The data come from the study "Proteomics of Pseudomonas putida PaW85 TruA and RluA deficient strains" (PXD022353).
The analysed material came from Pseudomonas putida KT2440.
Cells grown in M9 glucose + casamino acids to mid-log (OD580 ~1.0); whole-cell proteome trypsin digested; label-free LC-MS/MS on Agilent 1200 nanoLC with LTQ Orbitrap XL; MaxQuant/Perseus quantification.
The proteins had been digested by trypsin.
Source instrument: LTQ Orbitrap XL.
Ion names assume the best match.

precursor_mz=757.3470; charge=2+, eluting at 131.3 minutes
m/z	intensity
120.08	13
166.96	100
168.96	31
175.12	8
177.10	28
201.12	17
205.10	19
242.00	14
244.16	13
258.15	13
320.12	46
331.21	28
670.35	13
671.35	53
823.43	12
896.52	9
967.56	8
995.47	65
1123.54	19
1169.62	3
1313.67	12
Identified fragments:
| m/z | ion |
|---|---|
| 175.12 | y1 |
| 331.21 | y3 |
| 823.43 | y7 |
| 995.47 | y9 |
| 1123.54 | y10 |
| 205.10 | b2 |
| 320.12 | b3 |
| 177.10 | a2 |
| 120.08 | immonium F |
Peptide: GFDAQGDTYLDGVR - very high
PTMs: none
Molecular formula: C65H96N18O24
Calculated mass: 1512.6845 Da
Precursor mass error: -3.3 ppm
Matched intensity: 45%
Bond coverage: 7 of 13
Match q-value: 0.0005
Protein match: Outer membrane ferric siderophore receptor (PP_0861, Q88PI9)
Position in protein: 123-136
Species: Pseudomonas putida
Residues whose order the peaks leave open: G1-F2, G6-D7, T8-D11, G12-V13